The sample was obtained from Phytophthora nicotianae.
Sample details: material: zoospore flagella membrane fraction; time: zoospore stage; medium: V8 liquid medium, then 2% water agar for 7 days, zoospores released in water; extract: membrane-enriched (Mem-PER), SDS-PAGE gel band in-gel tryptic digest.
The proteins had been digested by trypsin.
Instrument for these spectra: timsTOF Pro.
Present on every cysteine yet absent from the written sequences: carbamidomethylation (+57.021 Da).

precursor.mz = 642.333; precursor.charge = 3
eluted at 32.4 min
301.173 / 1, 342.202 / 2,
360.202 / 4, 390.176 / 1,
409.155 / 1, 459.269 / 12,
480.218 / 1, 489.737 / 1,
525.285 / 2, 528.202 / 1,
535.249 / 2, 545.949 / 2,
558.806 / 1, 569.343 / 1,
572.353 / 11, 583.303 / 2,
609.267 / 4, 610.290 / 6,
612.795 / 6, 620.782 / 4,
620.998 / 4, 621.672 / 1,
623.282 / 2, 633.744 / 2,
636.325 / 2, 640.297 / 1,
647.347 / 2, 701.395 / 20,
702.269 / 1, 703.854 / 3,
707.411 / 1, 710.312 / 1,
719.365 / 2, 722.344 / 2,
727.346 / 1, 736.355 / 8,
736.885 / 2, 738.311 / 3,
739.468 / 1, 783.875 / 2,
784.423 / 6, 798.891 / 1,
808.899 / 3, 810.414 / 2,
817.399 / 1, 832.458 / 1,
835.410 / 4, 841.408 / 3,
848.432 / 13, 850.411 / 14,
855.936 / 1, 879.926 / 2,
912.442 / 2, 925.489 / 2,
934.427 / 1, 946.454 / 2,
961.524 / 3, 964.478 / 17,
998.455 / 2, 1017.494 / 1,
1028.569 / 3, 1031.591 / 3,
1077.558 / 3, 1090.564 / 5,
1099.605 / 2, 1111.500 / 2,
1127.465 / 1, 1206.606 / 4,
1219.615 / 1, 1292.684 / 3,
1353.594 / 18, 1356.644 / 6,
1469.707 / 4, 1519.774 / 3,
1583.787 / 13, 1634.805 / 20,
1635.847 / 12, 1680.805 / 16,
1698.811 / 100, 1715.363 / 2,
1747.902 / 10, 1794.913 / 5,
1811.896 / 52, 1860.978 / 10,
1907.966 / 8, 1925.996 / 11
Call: LLDLNHEELM[Oxidation]ELVNAR, probability 99%
Matched intensity: 59%
Backbone bonds with an ion: 12 of 15
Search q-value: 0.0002
Precursor neutral mass: 1923.977 Da
Order not fixed by the main ion series: L4-N5, N14-R16
Assignments: b3+ at 342.202, y3+ at 360.202, y4+ at 459.269, internal DLNH at 480.218, y5+ at 572.353, b10++ at 612.795, p-CH4SO+++ at 620.998, p-H2O+++ at 636.325, y6+ at 701.395, y12-NH3++ at 727.346, y13-NH3++ at 783.875, y14-NH3++ at 841.408, y7+ at 848.432, b8-H2O+ at 946.454, y8+ at 961.524, b8+ at 964.478, b9+ at 1077.558, y9+ at 1090.564, y10+ at 1219.615, y11+ at 1356.644, y13+ at 1583.787, y14-H2O+ at 1680.805, y14+ at 1698.811, y15-CH4SO+ at 1747.902, y15+ at 1811.896